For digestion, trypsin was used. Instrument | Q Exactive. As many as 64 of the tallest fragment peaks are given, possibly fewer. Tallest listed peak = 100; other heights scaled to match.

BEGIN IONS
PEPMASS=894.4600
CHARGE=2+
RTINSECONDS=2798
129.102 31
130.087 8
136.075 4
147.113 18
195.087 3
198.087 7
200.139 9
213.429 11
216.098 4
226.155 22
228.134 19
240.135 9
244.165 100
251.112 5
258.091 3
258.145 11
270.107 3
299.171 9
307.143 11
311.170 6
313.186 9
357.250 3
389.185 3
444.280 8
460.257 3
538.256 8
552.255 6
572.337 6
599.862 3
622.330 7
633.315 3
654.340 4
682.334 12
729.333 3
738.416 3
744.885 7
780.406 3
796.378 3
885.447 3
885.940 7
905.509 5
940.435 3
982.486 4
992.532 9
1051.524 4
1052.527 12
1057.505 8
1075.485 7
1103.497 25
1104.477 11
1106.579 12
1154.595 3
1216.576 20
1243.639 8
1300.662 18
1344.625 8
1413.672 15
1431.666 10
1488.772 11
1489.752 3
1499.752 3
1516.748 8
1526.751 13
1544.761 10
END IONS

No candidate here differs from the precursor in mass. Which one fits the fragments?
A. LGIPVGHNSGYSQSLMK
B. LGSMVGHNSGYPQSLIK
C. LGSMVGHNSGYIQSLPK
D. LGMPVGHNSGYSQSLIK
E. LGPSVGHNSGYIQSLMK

C, peptide LGSMVGHNSGYIQSLPK. The b and y ions that match come to 1 for A, 14 for B, 22 for C, 1 for D and 1 for E.

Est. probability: 0.99
Assignments:
129.102 y1-H2O
130.087 y1-NH3
136.075 imm Y
147.113 y1
195.087 GH internal
198.087 QS-H2O internal
216.098 QS internal
226.155 y2-H2O
240.135 b3-H2O
244.165 y2
258.145 b3
357.250 y3
389.185 b4
444.280 y4
552.255 b11++
572.337 y5
622.330 y11++
654.340 a7
682.334 b7
796.378 b8
885.447 precursor-H2O++
885.940 precursor-NH3++
905.509 y8
940.435 b10
992.532 y9
1103.497 b11
1106.579 y10
1216.576 b12
1243.639 y11
1300.662 y12
1344.625 b13
1413.672 b14-H2O
1431.666 b14
1516.748 a15
1526.751 b15-H2O
1544.761 b15